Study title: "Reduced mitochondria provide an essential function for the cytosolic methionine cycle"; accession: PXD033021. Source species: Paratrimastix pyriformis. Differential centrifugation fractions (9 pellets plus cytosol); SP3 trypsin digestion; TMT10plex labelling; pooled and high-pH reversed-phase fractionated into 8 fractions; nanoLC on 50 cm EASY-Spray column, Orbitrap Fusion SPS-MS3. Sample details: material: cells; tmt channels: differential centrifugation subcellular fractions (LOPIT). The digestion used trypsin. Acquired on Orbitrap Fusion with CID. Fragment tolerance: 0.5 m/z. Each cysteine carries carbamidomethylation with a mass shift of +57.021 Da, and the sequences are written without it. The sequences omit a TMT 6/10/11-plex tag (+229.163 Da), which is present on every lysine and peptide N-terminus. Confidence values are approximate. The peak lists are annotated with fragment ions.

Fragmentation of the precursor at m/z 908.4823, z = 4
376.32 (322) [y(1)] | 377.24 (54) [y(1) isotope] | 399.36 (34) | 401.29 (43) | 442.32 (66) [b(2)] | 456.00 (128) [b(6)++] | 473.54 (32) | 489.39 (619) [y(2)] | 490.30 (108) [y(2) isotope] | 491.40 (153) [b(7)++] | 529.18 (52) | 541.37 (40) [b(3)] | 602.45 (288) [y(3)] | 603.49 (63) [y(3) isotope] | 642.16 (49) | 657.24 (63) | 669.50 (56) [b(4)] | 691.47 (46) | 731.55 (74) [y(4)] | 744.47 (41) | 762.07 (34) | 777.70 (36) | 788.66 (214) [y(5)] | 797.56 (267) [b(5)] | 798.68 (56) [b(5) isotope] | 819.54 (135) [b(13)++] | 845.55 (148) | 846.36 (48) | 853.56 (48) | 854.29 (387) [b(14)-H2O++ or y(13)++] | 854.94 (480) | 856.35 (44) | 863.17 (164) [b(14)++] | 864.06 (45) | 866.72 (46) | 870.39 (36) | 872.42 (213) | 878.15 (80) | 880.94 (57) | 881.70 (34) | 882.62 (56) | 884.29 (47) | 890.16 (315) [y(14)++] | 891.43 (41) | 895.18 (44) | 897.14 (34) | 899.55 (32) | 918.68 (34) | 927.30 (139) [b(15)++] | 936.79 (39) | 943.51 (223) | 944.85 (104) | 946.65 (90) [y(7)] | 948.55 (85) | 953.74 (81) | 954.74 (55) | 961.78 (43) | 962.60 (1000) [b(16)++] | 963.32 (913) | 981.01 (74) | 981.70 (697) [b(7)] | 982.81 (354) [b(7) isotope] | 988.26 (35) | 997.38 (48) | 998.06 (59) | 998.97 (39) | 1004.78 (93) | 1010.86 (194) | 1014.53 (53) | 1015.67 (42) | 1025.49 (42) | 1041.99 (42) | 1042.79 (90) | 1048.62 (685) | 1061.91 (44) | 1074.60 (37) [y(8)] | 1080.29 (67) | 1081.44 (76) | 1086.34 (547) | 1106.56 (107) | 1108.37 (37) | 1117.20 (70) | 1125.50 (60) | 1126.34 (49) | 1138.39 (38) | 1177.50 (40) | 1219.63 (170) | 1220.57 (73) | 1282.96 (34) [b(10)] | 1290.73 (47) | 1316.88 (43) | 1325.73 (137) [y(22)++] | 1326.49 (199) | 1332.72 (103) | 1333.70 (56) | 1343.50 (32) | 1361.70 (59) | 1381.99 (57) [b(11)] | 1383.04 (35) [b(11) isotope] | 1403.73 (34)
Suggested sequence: VIVQQIAPGFVQQSQAPCSECQGTGEIIK
Probability: 0.99
Modified residues: only the fixed ones | Molecular formula: C152[13C]8H262N40[15N]2O49S2 | Error: +1.4 ppm | Intensity explained: 47% | Bonds covered: 19 of 28 | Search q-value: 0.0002 | Organism: Paratrimastix pyriformis | Stretches of unproven order: V1-I2, P8-F10, P17-C21, G23-T24